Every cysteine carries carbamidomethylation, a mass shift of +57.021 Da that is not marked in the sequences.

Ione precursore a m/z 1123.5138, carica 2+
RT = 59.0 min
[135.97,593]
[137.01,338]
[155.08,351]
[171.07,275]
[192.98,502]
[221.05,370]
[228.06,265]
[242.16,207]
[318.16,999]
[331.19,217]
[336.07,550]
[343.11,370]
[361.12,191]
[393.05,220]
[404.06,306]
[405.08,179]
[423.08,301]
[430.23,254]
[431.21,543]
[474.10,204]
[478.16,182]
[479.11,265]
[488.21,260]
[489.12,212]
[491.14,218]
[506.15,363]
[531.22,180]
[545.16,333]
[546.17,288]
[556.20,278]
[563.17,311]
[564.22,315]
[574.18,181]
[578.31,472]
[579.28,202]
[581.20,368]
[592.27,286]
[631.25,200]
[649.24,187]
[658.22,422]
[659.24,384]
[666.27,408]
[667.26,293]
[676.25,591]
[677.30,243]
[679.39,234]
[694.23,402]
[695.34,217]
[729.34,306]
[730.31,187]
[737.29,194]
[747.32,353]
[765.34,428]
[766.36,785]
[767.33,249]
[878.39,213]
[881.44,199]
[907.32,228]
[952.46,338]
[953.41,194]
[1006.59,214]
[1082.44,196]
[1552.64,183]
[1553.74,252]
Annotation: 135.97 [Y immonium], 155.08 [y1], 192.98 [a2], 221.05 [b2], 318.16 [y2], 336.07 [b3], 423.08 [b4], 431.21 [y3], 506.15 [b5-H2O], 563.17 [b6-H2O], 578.31 [y4], 579.28 [y4 13C], 581.20 [b6], 666.27 [a7], 676.25 [b7-H2O], 677.30 [b7-H2O 13C], 679.39 [y5], 694.23 [b7], 695.34 [b7 13C], 737.29 [a8], 747.32 [b8-H2O], 765.34 [b8], 766.36 [y6], 767.33 [y6 13C], 878.39 [b9], 881.44 [y7], 952.46 [y8], 953.41 [y8 13C], 1552.64 [y14]
Best match: GYDSTGIAIDGDEADSTFIYK[Label:13C(6)15N(2)] (prob. 99%)
Mods: a heavy SILAC label on K21 | Theoretical neutral mass: 2245.0154 Da | Explained intensity: 56% | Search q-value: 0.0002 | Protein match: Glutamine--fructose-6-phosphate aminotransferase [isomerizing] (GFA1, P14742) | Position in protein: 34-54

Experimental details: Species of origin: Saccharomyces cerevisiae. Sample details: material: chromatin fraction. Enzyme used for proteolysis: trypsin. Instrument used: Orbitrap Fusion. Fragmentation used: HCD. The fragment scans are low resolution (about ±0.5 m/z).